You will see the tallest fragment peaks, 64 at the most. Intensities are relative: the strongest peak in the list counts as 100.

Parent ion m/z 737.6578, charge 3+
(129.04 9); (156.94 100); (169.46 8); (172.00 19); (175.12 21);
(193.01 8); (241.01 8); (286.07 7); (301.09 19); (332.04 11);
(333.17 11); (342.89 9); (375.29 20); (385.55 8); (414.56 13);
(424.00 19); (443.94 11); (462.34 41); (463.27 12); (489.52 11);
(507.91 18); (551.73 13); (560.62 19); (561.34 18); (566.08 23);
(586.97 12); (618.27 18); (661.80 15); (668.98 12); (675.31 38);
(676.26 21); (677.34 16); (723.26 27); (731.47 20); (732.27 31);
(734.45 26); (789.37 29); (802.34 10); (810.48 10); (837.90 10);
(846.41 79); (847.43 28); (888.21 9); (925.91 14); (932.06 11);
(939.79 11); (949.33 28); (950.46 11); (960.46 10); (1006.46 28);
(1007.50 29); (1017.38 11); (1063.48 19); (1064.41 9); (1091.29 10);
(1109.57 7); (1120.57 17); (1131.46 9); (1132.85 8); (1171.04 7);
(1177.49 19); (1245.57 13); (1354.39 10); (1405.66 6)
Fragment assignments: 156.94 (y1-H2O), 175.12 (y1), 301.09 (b2), 375.29 (y3), 462.34 (y4), 463.27 (y4 isotope), 551.73 (y14-H2O 2+), 560.62 (y14 2+), 561.34 (y5), 618.27 (y6 or y16 2+), 675.31 (y7), 676.26 (y7 isotope), 732.27 (y8), 789.37 (y9), 846.41 (y10), 847.43 (y10 isotope), 949.33 (y11 or a10), 1006.46 (y12), 1017.38 (b11-NH3), 1063.48 (y13), 1064.41 (y13 isotope), 1091.29 (b12), 1120.57 (y14), 1131.46 (b13-NH3), 1177.49 (y15), 1405.66 (y19)
Potential peptides: {"HYSSSR(cit)SGGGGGGGGCGGGGGVSSLR": 0.90}
Modified residues: citrullination on R6 | Molecular formula: C85H135N33O35S | Error: -0.2 ppm | Bonds covered: 14 of 25 | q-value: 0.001 | From protein: Keratin, type I cytoskeletal 10 (KRT10, P13645) | Taxon: Homo sapiens | Order taken from the database: H1-Y2, S3-S7, G15-C16, S24-L25

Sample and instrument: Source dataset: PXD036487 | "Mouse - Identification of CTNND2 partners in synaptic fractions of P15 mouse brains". The sample originates from Mus musculus. Sample conditions: strain: Swiss; material: brain synaptic membrane fraction; time: postnatal day 15. Digestion enzyme: trypsin. MS2 spectra: HCD, acquired on Orbitrap Fusion. Fragments were measured at unit resolution, so match them within 0.5 m/z.